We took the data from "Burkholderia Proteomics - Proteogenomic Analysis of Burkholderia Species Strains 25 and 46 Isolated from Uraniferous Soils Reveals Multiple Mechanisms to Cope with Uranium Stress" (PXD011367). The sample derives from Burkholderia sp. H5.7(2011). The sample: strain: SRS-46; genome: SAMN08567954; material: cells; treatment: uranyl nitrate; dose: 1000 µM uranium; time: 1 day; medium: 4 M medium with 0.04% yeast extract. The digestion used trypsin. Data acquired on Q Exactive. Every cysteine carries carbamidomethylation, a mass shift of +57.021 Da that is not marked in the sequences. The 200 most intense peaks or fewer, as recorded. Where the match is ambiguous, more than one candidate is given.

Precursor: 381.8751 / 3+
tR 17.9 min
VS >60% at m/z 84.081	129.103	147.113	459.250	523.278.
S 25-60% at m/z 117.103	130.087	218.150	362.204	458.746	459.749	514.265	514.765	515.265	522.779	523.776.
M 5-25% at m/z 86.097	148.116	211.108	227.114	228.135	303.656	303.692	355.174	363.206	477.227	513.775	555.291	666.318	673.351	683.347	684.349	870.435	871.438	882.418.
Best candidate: VQSRPVDGSAK
How sure: confident, 99%
Mods: none
Elemental formula: C47H82N16O17
Mass error: -0.8 ppm
Explained intensity: 55%
Bonds covered: 7 of 10
Fragment matches: 84.081 imm. K-17, 129.103 y1-18, 130.087 y1-17, 147.113 y1, 148.116 y1+i, 211.108 b2-17, 218.150 y2, 228.135 b2, 362.204 y4, 363.206 y4+i, 458.746 y9^2, 477.227 y5, 513.775 y10-18^2, 514.265 y10-17^2, 522.779 y10^2, 673.351 y7